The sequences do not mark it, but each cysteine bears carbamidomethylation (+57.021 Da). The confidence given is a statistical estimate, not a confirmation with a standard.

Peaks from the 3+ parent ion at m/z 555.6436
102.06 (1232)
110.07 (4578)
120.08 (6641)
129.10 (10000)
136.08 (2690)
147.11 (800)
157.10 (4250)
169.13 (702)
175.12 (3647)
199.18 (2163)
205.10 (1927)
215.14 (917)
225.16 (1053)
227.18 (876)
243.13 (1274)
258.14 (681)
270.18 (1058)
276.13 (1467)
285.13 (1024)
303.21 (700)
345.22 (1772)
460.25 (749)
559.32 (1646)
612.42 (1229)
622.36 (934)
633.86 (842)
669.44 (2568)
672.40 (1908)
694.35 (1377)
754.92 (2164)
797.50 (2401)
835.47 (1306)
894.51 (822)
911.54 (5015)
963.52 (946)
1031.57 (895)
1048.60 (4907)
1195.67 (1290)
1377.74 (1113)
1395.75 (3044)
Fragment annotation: 175.12 y1, 303.21 y2, 612.42 y5, 669.44 y6, 797.50 y7, 911.54 y8, 1048.60 y9, 1195.67 y10, 633.86 y11(2+), 1395.75 y12, 754.92 y13(2+), 157.10 b1, 270.18 b2, 1031.57 y9-17, 1377.74 y12-18, 129.10 a1, 215.14 internal LE-28, 243.13 internal LE, 285.13 internal FH, 102.06 E immonium, 110.07 H immonium, 120.08 F immonium
Sequences that fit:
1) [+43.0058]-LLEAFHNQGPVIKR	90%
Modified residues: carbamylation on the N-terminus
Formula: C75H121N23O20
Monoisotopic mass: 1663.9158 Da
Precursor error: -4.1 ppm
Intensity explained: 72%
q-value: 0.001
From protein: Small ribosomal subunit protein uS7m (MRPS7, Q9Y2R9)
Residues: 209-222

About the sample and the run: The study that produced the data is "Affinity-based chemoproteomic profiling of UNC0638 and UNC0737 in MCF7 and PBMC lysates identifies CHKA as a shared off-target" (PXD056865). Organism(s): Homo sapiens. Sample conditions: strain: MCF7; material: whole cell lysate; extract: affinity pull-down on immobilised UNC0965 (biotinylated UNC0638). The proteins had been digested by trypsin. The measurements were made on Q Exactive. Processing: isotope clusters collapsed and converted to charge 1; other peaks left as measured.